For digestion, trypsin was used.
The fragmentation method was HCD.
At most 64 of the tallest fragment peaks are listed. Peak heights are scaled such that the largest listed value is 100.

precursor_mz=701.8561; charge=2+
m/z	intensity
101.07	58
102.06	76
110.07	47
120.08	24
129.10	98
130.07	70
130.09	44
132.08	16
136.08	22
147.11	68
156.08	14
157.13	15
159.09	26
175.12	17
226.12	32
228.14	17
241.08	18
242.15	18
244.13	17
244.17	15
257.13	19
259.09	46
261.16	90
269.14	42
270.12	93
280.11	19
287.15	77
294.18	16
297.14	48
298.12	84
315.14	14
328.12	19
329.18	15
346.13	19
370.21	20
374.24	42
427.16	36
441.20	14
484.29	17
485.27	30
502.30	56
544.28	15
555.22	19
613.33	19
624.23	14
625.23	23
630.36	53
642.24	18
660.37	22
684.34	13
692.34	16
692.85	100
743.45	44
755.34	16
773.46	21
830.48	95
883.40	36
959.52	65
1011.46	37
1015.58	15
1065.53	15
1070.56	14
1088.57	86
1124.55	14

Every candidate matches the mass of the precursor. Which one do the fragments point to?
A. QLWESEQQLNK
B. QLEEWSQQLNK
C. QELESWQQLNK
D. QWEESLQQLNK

Answer: D

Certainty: 0.99
Labelled peaks:
692.85: parent-H2O^2
129.10: y1-H2O
830.48: y7
261.16: y2
1088.57: y9
298.12: b2-NH3
287.15: a2
102.06: immonium E
147.11: y1
959.52: y8
101.07: a1
502.30: y4
630.36: y5
297.14: b2-H2O
259.09: internal EE
743.45: y6
130.09: y1-NH3
374.24: y3
1011.46: b8-H2O
883.40: b7-H2O
427.16: b3-NH3
485.27: y4-NH3
159.09: immonium W
370.21: internal LQQ
613.33: y5-NH3
328.12: internal EES-H2O
346.13: internal EES
257.13: internal QQ
555.22: b4-H2O
241.08: internal EE-H2O
242.15: internal LQ
244.13: y2-NH3
484.29: y4-H2O
228.14: internal LN
755.34: b6-H2O
329.18: internal SLQ
1124.55: b9-H2O
315.14: b2
1070.56: y9-H2O